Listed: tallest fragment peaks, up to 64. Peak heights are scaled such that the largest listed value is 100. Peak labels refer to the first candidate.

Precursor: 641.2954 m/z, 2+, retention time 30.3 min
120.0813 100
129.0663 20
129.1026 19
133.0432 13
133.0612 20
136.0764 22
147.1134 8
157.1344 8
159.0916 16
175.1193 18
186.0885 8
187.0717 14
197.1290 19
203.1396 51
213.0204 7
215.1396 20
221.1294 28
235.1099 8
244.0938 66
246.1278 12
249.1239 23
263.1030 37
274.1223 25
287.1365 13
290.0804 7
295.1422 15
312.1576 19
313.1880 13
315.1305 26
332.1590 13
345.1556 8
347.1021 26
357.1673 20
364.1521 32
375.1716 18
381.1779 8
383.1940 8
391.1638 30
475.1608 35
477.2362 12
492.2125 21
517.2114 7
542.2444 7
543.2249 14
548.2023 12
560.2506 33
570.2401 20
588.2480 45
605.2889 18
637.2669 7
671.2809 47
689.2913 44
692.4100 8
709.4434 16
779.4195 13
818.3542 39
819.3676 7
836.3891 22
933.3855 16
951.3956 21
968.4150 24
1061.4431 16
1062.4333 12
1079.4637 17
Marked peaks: y2 (203.1396); b2 (129.0663); b3 (186.0885); b4 (315.1305); b5 (475.1608); b6 (588.2480); b7 (689.2913); b9 (951.3956); b10 (1079.4637); y3-H2O (313.1880); b6-H2O (570.2401); b7-H2O (671.2809); b8-H2O (818.3542); b9-H2O (933.3855); b10-H2O (1061.4431); b10-NH3 (1062.4333); a4 (287.1365); a6 (560.2506); internal-GGE (244.0938); internal-GEC(cam) (347.1021); internal-TFD (364.1521); internal-C(cam)LT (375.1716); internal-FDQ (391.1638); internal-LTFD (477.2362); internal-TFDQ (492.2125); imm F (120.0813); imm C(cam) (133.0432)
Possible peptides:
#1 AGGEC(cam)LTFDQLA (99%)
PTMs: carbamidomethylation on C5 | Molecular formula: C54H84N14O20S | Theoretical neutral mass: 1280.5707 Da | Mass error: +4.3 ppm | Cleavages seen: 8 of 11 | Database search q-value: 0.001 | Order not fixed by the main ion series: A1-G2, F8-D9, L11-A12

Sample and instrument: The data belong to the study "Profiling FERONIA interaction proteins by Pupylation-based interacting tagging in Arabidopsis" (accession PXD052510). organism=Arabidopsis thaliana. The sample: strain: Col-0; extract: anti-FLAG immunoprecipitation of pupylated proteins. Digestion: trypsin. MS2 spectra: HCD, acquired on Orbitrap Fusion Lumos.